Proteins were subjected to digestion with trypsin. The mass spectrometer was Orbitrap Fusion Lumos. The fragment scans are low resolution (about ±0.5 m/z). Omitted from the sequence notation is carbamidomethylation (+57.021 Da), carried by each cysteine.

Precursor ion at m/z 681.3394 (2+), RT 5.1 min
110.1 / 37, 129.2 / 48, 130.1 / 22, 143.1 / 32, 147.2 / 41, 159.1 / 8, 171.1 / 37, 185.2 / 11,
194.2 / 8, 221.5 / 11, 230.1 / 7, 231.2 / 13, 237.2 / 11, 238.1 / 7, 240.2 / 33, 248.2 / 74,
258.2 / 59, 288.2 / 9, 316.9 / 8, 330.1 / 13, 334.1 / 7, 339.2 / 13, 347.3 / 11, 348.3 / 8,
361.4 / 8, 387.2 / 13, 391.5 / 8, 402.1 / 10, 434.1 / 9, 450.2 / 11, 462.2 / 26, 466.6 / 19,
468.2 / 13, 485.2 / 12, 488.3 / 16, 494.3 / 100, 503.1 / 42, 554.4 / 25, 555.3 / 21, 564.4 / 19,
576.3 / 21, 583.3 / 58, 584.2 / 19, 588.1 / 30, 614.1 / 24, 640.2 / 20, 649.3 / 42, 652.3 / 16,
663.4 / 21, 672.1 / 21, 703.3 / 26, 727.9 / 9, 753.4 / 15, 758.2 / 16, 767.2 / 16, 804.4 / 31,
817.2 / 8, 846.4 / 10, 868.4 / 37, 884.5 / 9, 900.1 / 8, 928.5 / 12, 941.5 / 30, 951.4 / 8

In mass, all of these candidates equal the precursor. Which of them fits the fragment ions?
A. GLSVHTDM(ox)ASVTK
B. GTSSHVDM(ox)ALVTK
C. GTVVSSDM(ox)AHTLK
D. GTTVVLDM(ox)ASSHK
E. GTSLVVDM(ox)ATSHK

Option A, GLSVHTDM(ox)ASVTK.

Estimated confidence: 99%
Identified fragments:
- 110.1: Imm-H
- 129.2: y1-18
- 143.1: a2
- 147.2: y1
- 171.1: b2
- 231.2: y2-17
- 240.2: b3-18
- 248.2: y2
- 258.2: b3
- 339.2: b4-18
- 347.3: y3
- 488.3: y5-17
- 494.3: b5
- 652.3: y6
- 868.4: y8
- 928.5: b9